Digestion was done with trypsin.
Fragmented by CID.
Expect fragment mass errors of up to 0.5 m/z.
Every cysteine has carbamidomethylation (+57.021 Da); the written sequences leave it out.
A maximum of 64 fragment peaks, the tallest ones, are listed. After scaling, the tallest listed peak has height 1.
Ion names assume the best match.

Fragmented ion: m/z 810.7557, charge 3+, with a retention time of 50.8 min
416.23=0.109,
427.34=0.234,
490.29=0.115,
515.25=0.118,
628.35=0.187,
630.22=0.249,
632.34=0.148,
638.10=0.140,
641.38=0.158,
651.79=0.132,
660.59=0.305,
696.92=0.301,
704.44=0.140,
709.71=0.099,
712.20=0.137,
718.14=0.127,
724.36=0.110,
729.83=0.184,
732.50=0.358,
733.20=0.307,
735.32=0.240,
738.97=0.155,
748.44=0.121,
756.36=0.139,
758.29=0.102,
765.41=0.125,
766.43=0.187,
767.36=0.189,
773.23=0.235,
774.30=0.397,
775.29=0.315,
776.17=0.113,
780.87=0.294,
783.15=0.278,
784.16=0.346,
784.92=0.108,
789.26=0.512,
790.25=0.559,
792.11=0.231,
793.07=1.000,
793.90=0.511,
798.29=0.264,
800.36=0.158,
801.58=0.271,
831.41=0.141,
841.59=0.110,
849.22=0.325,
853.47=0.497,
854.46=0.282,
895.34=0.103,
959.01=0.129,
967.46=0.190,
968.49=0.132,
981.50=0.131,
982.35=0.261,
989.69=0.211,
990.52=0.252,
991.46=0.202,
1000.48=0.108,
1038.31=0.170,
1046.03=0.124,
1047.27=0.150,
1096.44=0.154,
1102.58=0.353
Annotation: 416.23 y4, 515.25 y5, 628.35 y6, 756.36 y7, 853.47 y8, 967.46 y9, 641.38 y12++, 981.50 y18++, 1046.03 y19++, 1102.58 y20++, 696.92 b12++, 732.50 b13++, 789.26 b14++, 854.46 y8 M+1, 968.49 y9 M+1
Putative IDs:
* ILLESGHFDHDQANPQLVIAGR (99%)
Calculated monoisotopic mass: 2429.2452 Da | Precursor error: +0.0 ppm | Share of listed intensity explained: 25% | Backbone bonds with an ion: 11 of 21 | Stretches of unproven order: S5-H10, D11-Q12, I19-R22